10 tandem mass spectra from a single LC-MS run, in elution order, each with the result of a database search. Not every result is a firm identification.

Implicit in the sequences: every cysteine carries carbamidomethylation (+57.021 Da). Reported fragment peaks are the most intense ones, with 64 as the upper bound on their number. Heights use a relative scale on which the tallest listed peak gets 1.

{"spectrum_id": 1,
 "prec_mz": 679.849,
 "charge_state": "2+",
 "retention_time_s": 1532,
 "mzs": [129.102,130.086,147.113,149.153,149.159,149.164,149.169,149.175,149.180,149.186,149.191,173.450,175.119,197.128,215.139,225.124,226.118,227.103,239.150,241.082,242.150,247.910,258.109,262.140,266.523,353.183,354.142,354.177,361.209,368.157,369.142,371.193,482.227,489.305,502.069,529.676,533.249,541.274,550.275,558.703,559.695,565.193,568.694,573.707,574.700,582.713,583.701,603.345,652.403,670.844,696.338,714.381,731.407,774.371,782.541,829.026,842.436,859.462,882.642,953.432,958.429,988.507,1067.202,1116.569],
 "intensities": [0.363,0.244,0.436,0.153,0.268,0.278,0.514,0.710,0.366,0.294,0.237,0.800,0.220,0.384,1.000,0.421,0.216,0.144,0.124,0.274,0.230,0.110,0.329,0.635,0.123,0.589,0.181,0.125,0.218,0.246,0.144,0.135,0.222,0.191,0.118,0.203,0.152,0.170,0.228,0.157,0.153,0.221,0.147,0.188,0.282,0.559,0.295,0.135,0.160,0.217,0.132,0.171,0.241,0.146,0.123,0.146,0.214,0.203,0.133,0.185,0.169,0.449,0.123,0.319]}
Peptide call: ELQEQQNKVDK
Match confidence: 99%
Formula: C56H95N17O22
Share of listed intensity explained: 39%
Identified fragments:
  129.102 y1-H2O
  130.086 y1-NH3
  147.113 y1
  215.139 a2
  225.124 b2-H2O
  262.140 y2
  353.183 b3-H2O
  361.209 y3
  371.193 b3
  482.227 b4-H2O
  489.305 y4
  550.275 y9-NH3²⁺
  603.345 y5
  670.844 precursor-H2O²⁺
  714.381 y6-NH3
  731.407 y6
  842.436 y7-NH3
  859.462 y7
  988.507 y8
  1116.569 y9

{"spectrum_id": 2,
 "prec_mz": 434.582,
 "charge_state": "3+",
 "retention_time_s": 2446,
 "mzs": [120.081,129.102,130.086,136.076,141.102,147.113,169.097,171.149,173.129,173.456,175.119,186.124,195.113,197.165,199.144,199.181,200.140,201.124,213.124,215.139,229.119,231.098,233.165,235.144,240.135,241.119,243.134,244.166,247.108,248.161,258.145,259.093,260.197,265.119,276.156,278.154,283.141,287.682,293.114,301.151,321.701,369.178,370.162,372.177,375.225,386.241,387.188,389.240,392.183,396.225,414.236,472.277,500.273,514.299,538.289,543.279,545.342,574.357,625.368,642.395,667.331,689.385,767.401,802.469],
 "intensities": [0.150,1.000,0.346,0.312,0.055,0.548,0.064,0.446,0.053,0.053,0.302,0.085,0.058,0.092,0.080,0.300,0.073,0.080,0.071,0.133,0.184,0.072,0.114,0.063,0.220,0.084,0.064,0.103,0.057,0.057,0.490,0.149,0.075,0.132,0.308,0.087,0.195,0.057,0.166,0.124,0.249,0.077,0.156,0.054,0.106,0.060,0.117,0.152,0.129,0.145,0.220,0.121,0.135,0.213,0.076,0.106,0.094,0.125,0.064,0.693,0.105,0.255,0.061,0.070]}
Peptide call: KEEILDGKIEK
Match confidence: 99%
Formula: C57H100N14O20
Share of listed intensity explained: 44%
Identified fragments:
  129.102 y1-H2O
  130.086 y1-NH3
  147.113 y1
  240.135 b2-H2O
  241.119 b2-NH3
  258.145 b2
  276.156 y2
  287.682 y5²⁺
  301.151 int DGK
  369.178 b3-H2O
  370.162 b3-NH3
  372.177 int EEI
  387.188 b3
  389.240 y3
  414.236 int LDGK
  472.277 a4
  500.273 b4
  574.357 y5
  689.385 y6
  767.401 b7-H2O
  802.469 y7

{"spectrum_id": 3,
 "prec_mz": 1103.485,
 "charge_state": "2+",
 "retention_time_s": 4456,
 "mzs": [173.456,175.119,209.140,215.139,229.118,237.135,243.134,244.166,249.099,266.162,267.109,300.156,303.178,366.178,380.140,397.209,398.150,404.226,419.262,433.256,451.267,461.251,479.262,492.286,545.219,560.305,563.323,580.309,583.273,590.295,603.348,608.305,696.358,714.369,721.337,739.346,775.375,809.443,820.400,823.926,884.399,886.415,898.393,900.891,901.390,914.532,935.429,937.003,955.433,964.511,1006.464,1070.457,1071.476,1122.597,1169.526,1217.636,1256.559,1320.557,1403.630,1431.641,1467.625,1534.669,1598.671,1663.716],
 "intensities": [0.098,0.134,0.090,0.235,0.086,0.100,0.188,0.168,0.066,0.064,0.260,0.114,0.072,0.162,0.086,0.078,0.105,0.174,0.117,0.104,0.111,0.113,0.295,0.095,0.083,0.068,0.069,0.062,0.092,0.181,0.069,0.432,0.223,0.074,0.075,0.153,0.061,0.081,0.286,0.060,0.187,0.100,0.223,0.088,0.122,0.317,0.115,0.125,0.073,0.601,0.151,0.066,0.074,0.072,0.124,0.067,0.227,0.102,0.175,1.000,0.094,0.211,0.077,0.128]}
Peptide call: EIVHEMFSYADGCTM(ox)SGKK
Match confidence: 90%
Formula: C93H144N24O32S3
Share of listed intensity explained: 47%
Identified fragments:
  215.139 a2
  243.134 b2
  366.178 int VHE
  380.140 int HEM-H2O
  398.150 int HEM
  419.262 y4
  451.267 a4
  461.251 b4-H2O
  479.262 b4
  545.219 int HEMF
  580.309 a5
  590.295 b5-H2O
  603.348 y6-CH4SO
  608.305 b5
  721.337 b6-H2O
  739.346 b6
  820.400 y8-CH4SO
  884.399 y8
  886.415 b7
  935.429 y9-CH4SO
  955.433 b8-H2O
  1006.464 y10-CH4SO
  1070.457 y10
  1169.526 y11-CH4SO
  1256.559 y12-CH4SO
  1320.557 y12
  1403.630 y13-CH4SO
  1467.625 y13
  1534.669 y14-CH4SO
  1598.671 y14
  1663.716 y15-CH4SO

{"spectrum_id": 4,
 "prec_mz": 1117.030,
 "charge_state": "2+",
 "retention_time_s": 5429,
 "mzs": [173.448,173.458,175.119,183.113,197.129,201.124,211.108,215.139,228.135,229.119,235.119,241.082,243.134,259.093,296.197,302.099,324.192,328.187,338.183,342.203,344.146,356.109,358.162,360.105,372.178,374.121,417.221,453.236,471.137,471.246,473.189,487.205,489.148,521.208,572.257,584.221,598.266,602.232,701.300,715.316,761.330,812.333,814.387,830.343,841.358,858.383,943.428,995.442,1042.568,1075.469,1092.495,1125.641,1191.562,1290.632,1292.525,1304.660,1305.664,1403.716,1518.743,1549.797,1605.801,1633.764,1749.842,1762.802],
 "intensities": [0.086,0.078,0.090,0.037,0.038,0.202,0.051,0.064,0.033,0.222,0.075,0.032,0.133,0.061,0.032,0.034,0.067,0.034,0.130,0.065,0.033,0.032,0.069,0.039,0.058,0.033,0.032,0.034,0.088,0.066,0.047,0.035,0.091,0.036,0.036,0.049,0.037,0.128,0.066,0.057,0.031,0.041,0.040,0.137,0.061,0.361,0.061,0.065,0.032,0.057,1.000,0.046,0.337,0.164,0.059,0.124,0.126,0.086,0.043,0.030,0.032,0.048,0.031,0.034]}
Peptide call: EVIEEDDLVVPHPYMEYR
Match confidence: 99%
Formula: C100H149N23O33S
Share of listed intensity explained: 78%
Identified fragments:
  175.119 y1
  197.129 int VP
  201.124 a2
  211.108 b2-H2O
  215.139 int IE-CO
  229.119 b2
  235.119 int PH
  241.082 int EE-H2O
  243.134 int IE
  259.093 int EE
  296.197 int VVP
  324.192 b3-H2O
  328.187 int DLV
  338.183 y2
  342.203 b3
  344.146 int DDL
  356.109 int EED-H2O
  360.105 int EDD
  372.178 int IEE
  374.121 int EED
  453.236 b4-H2O
  471.246 b4
  473.189 int EDDL
  487.205 int IEED
  489.148 int EEDD
  521.208 int PYME
  598.266 y4
  715.316 b6
  761.330 y5
  812.333 b7-H2O
  830.343 b7
  841.358 y6-NH3
  858.383 y6
  943.428 b8
  995.442 y7
  1075.469 y8-NH3
  1092.495 y8
  1191.562 y9
  1290.632 y10
  1403.716 y11
  1518.743 y12
  1633.764 y13
  1762.802 y14

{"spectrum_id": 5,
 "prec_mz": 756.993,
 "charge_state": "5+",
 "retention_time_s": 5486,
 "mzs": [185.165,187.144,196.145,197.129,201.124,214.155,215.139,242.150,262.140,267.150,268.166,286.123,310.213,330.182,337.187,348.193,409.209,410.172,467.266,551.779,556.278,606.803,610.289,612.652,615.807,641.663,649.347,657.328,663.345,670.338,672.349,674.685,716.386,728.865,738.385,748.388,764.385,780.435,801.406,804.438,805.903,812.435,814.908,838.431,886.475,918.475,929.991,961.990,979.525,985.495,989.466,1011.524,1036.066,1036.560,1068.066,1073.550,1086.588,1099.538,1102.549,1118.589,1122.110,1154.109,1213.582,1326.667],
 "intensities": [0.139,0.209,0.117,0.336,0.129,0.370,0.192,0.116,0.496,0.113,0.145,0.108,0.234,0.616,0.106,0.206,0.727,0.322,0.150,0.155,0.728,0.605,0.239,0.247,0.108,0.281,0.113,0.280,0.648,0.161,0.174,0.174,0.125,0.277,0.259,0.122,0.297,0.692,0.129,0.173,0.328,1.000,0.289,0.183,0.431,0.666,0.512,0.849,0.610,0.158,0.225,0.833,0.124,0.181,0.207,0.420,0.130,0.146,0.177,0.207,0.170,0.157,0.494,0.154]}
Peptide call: QLGMTRPAFGGNLMATIVSPDHRPQMATVRPGVM(ox)K
Match confidence: 50%
Alternative assignments: QLGMTRPAFGGNLMATIVSPDHRPQM(ox)ATVRPGVMK (prob. 40%)
Positional isomers that this scan does not fully resolve.
Identified fragments (best match):
  187.144 int TI-CO
  197.129 int TI-H2O
  201.124 int TV
  214.155 a2
  215.139 int TI
  242.150 b2
  606.803 b12-H2O²⁺
  612.652 y16³⁺
  615.807 b12²⁺
  641.663 y17³⁺
  663.345 b13-H2O²⁺
  670.338 b6-NH3
  672.349 b13²⁺
  674.685 y18³⁺
  728.865 b14-H2O²⁺
  764.385 b15-H2O²⁺
  780.435 y14-CH4SO²⁺
  812.435 y14²⁺
  814.908 b16-H2O²⁺
  838.431 b8-NH3
  886.475 y8-NH3
  918.475 y16²⁺
  929.991 b18²⁺
  961.990 y17²⁺
  979.525 y18-CH4SO²⁺
  985.495 b9-NH3
  1011.524 y18²⁺
  1036.066 y19-CH4SO²⁺
  1036.560 y19-CH4SO²⁺ iso1
  1068.066 y19²⁺
  1086.588 y20-CH4SO²⁺
  1099.538 b11-NH3
  1118.589 y20²⁺
  1122.110 y21-CH4SO²⁺
  1154.109 y21²⁺
  1213.582 b12-NH3
  1326.667 b13-NH3

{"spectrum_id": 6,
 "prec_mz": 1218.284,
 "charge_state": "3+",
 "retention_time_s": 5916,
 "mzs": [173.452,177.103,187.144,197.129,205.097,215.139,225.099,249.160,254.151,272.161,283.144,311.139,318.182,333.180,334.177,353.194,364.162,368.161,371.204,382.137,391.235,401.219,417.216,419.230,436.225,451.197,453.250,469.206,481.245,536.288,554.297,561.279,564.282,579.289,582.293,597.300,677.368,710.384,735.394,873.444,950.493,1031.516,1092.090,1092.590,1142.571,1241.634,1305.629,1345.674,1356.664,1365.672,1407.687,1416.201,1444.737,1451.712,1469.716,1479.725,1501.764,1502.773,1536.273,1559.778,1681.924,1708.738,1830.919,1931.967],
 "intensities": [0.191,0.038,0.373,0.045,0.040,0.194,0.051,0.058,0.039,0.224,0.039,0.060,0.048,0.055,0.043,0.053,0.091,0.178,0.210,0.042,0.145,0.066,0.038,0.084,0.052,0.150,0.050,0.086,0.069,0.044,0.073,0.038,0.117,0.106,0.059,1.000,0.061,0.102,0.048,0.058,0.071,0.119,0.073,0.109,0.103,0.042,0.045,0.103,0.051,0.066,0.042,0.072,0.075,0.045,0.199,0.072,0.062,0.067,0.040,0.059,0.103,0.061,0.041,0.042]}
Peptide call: TIGFYLGATGGTGSTVTHTGTIDVGSGIGTYIPEHSK
Match confidence: 90%
Formula: C161H250N42O55
Share of listed intensity explained: 70%
Identified fragments:
  177.103 y3-H2O²⁺
  187.144 a2
  197.129 b2-H2O
  205.097 int GF
  215.139 b2
  225.099 int HS
  254.151 b3-H2O
  272.161 b3
  283.144 int FY-CO
  311.139 int FY
  318.182 int IGF
  334.177 int YLG
  353.194 y3-H2O
  364.162 int PEH
  368.161 int GFY
  371.204 y3
  391.235 a4
  401.219 b4-H2O
  419.230 b4
  451.197 int PEHS
  481.245 int IGFY
  554.297 a5
  564.282 b5-H2O
  579.289 y5-H2O
  582.293 b5
  597.300 y5
  677.368 b6-H2O
  710.384 y6
  873.444 y7
  1031.516 y9
  1345.674 y13
  1356.664 y28-NH3²⁺
  1444.737 y14
  1479.725 y31²⁺
  1536.273 y32²⁺
  1559.778 y15
  1830.919 y18
  1931.967 y19

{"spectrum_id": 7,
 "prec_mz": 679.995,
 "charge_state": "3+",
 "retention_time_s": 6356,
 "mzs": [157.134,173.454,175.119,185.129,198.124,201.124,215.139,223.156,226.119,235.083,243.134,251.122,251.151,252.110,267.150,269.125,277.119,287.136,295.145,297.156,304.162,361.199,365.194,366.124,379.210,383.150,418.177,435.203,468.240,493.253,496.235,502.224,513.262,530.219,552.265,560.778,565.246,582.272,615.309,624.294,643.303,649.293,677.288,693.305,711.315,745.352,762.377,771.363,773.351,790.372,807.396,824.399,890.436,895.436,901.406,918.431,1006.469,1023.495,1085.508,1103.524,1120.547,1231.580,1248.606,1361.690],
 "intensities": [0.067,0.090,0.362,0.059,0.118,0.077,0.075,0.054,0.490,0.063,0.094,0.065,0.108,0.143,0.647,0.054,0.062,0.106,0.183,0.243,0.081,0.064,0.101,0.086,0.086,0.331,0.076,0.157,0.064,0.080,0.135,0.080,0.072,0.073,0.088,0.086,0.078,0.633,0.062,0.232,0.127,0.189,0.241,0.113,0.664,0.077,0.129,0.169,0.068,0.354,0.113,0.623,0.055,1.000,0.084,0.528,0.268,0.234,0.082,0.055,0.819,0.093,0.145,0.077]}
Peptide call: FFMNHLQPQALEFMER
Match confidence: 99%
Formula: C93H136N24O24S2
Share of listed intensity explained: 87%
Identified fragments:
  157.134 int AL-CO
  175.119 y1
  185.129 int AL
  198.124 int QP-CO
  215.139 int LE-CO
  223.156 int HL-CO
  226.119 int QP
  243.134 int LE
  251.151 int HL
  252.110 int NH
  267.150 a2
  277.119 int EF
  287.136 y2-NH3
  295.145 b2
  297.156 int PQA
  304.162 y2
  365.194 int NHL
  379.210 int HLQ
  383.150 int MNH
  418.177 y3-NH3
  435.203 y3
  493.253 int NHLQ
  496.235 int MNHL
  530.219 int FMNH
  552.265 y9-NH3²⁺
  560.778 y9²⁺
  565.246 y4-NH3
  582.272 y4
  649.293 a5
  677.288 b5
  693.305 y5-H2O
  711.315 y5
  762.377 a6
  773.351 b6-NH3
  790.372 b6
  824.399 y6
  890.436 a7
  895.436 y7
  901.406 b7-NH3
  918.431 b7
  1006.469 y8-NH3
  1023.495 y8
  1103.524 y9-NH3
  1120.547 y9
  1231.580 y10-NH3
  1248.606 y10
  1361.690 y11

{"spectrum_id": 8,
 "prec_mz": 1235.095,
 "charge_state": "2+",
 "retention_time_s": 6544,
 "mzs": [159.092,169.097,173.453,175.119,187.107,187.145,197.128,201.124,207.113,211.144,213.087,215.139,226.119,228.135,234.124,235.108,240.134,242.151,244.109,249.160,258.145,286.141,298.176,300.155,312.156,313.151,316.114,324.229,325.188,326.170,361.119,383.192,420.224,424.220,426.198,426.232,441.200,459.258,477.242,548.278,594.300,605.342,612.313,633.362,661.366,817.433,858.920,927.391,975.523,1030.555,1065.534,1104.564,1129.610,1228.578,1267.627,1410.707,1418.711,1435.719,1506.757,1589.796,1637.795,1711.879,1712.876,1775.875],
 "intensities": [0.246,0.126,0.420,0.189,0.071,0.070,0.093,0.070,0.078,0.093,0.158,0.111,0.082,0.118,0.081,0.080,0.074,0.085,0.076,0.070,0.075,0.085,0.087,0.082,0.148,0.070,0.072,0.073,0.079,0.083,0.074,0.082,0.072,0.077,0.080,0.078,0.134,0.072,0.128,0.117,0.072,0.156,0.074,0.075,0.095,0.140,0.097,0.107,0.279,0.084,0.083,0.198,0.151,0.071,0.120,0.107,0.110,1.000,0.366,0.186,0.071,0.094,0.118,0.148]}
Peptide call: WGATTLWM(ox)APAYEGTGVIAGSASR
Match confidence: 85%
Alternative assignments: something else (prob. 15%)
Formula: C110H165N29O34S
Share of listed intensity explained: 43%
Identified fragments:
  159.092 imm. W
  175.119 y1
  240.134 int APA
  242.151 int IAG
  244.109 b2
  258.145 int TGV
  420.224 y4
  477.242 y5
  548.278 y6
  612.313 b6-H2O
  661.366 y7
  975.523 y11
  1104.564 y12
  1267.627 y13
  1435.719 y15
  1506.757 y16
  1589.796 y17-CH4SO
  1775.875 y18-CH4SO

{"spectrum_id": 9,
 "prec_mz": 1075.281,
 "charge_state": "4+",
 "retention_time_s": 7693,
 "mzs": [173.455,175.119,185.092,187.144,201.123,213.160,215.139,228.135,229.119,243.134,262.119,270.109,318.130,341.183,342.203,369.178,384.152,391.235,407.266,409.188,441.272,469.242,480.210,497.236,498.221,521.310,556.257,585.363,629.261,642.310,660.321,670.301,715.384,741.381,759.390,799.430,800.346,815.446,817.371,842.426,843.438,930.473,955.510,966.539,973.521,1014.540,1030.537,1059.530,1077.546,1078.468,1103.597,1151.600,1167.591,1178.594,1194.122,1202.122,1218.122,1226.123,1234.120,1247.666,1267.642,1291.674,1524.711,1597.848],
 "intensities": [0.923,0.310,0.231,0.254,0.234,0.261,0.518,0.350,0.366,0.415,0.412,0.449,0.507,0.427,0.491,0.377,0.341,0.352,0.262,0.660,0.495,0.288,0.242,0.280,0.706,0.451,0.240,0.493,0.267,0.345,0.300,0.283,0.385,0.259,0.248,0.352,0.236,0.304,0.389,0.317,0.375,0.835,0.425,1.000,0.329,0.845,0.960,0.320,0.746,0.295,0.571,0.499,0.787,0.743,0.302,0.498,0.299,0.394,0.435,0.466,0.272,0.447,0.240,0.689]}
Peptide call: TTDITGAVTLPDGVEMVMPGDNITM(ox)TVELIHPIAM(ox)EQGLR
Match confidence: 15%
Alternative assignments: TTDITGAVTLPDGVEMVM(ox)PGDNITMTVELIHPIAM(ox)EQGLR (prob. 15%); TTDITGAVTLPDGVEM(ox)VMPGDNITMTVELIHPIAM(ox)EQGLR (prob. 10%); TTDITGAVTLPDGVEMVM(ox)PGDNITM(ox)TVELIHPIAMEQGLR (prob. 10%); something else (prob. 50%)
Positional isomers that this scan does not fully resolve.
Identified fragments (best match):
  175.119 y1
  185.092 b2-H2O
  318.130 b3
  642.310 b7-H2O
  660.321 b7
  741.381 b8-H2O
  759.390 b8
  842.426 b9-H2O
  955.510 b10-H2O
  966.539 y9-CH4SO
  973.521 b10
  1030.537 y9
  1103.597 y10-CH4SO
  1167.591 y10
  1202.122 y22-CH4SO²⁺
  1234.120 y22²⁺

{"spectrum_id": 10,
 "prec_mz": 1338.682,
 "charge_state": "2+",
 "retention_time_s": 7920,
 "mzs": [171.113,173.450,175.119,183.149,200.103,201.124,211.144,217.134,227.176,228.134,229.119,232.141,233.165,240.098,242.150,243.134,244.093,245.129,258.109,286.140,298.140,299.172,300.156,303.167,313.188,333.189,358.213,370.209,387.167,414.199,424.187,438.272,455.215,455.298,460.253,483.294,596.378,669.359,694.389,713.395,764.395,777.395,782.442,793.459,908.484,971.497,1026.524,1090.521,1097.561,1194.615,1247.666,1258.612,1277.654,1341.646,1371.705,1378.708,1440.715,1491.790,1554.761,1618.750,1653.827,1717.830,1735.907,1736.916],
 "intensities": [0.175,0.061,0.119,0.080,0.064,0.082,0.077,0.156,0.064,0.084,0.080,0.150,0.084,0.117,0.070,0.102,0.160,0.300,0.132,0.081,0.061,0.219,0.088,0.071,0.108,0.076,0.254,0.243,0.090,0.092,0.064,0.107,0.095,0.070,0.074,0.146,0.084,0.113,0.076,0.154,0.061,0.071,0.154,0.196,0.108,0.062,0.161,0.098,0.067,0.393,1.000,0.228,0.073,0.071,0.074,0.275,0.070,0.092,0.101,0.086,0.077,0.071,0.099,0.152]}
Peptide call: GIQALLDAIVNYM(ox)PAPTDVAM(ox)VEGR
Match confidence: 90%
Formula: C116H190N30O38S2
Share of listed intensity explained: 37%
Identified fragments:
  171.113 b2
  175.119 y1
  232.141 y2
  286.140 int DVA
  299.172 b3
  300.156 int LDA
  313.188 int IQA
  370.209 b4
  455.298 a5
  460.253 y4
  483.294 b5
  596.378 b6
  713.395 y7-CH4SO
  777.395 y7
  782.442 b8
  1026.524 y10-CH4SO
  1090.521 y10
  1097.561 y11-CH4SO
  1194.615 y12-CH4SO
  1258.612 y12
  1341.646 y13-CH4SO
  1618.750 y15-CH4SO
  1717.830 y16-CH4SO

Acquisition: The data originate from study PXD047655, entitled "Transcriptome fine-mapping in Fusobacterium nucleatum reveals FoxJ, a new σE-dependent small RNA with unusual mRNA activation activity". This one is from Fusobacterium nucleatum subsp. nucleatum ATCC 23726. The sample: strain: ATCC 23726; material: cells; genome: NZ_CP028109.1. Digestion was done with trypsin. Acquired on Orbitrap Fusion with HCD.